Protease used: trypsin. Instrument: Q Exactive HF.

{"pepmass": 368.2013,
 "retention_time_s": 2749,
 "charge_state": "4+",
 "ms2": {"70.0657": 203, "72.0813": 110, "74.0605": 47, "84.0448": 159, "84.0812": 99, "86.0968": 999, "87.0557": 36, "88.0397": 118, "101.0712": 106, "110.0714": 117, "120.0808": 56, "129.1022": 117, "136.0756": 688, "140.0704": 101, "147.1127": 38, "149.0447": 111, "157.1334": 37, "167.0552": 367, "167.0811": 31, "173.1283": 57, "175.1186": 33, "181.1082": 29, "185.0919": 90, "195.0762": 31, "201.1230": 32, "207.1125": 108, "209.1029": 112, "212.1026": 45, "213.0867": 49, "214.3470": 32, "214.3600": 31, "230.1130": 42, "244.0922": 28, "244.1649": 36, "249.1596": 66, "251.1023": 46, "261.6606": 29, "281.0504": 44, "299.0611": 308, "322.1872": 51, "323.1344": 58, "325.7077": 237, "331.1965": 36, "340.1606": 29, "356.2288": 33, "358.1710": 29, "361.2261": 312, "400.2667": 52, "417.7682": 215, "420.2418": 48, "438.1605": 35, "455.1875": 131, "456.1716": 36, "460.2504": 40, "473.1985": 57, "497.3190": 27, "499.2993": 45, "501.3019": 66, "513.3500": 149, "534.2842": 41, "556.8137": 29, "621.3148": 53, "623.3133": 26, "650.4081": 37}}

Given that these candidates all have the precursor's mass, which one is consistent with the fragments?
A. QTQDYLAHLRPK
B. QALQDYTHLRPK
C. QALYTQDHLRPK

Final answer: A, QTQDYLAHLRPK.

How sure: near certain, 99%
Peak assignments: imm L/I 86.0968, imm Y 136.0756, y6^2+ 361.2261, y5^2+ 325.7077, y7^2+ 417.7682, imm P 70.0657, imm Q-NH3 84.0448, y4 513.3500, b4-H2O 455.1875, imm D 88.0397, y1-H2O 129.1022, imm H 110.0714, internal AH 209.1029, a1 101.0712, imm K-NH3 84.0812, b4 473.1985, y3 400.2667, internal LAH 322.1872, b2-NH3 213.0867, y1^2+ 74.0605, y8^2+ 499.2993, b2-H2O 212.1026, b2 230.1130, y1 147.1127, y5 650.4081, y2 244.1649, b4-NH3 456.1716, b3 358.1710, internal AH-CO 181.1082, b3-H2O 340.1606, y9^2+ 556.8137, internal QD 244.0922